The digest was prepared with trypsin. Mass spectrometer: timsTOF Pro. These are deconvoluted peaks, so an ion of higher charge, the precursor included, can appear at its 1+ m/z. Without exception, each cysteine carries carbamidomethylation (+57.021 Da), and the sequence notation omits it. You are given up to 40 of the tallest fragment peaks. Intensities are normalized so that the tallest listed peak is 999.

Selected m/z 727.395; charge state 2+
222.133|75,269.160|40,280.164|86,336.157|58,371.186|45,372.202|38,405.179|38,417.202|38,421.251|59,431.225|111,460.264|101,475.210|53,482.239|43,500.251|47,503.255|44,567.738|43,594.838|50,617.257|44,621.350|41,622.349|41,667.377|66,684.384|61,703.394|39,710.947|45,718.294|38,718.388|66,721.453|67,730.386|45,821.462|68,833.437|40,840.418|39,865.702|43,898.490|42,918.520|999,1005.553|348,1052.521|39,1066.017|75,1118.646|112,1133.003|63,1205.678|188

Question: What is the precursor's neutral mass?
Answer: 1452.775 Da, from (m/z − 1.00728) × 2.

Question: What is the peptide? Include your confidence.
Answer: TFSLSPTVWFLR (prob. 99%)

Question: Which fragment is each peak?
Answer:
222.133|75 unknown,269.160|40 unknown,280.164|86 unknown,336.157|58 b3,371.186|45 unknown,372.202|38 unknown,405.179|38 unknown,417.202|38 unknown,421.251|59 unknown,431.225|111 b4-H2O,460.264|101 unknown,475.210|53 unknown,482.239|43 unknown,500.251|47 unknown,503.255|44 unknown,567.738|43 unknown,594.838|50 unknown,617.257|44 unknown,621.350|41 y4,622.349|41 unknown,667.377|66 unknown,684.384|61 unknown,703.394|39 y5-NH3,710.947|45 unknown,718.294|38 unknown,718.388|66 p-H2O++,721.453|67 unknown,730.386|45 unknown,821.462|68 y6,833.437|40 b8,840.418|39 unknown,865.702|43 unknown,898.490|42 unknown,918.520|999 y7,1005.553|348 y8,1052.521|39 unknown,1066.017|75 unknown,1118.646|112 y9,1133.003|63 unknown,1205.678|188 y10

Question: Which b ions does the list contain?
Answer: b3 and b8.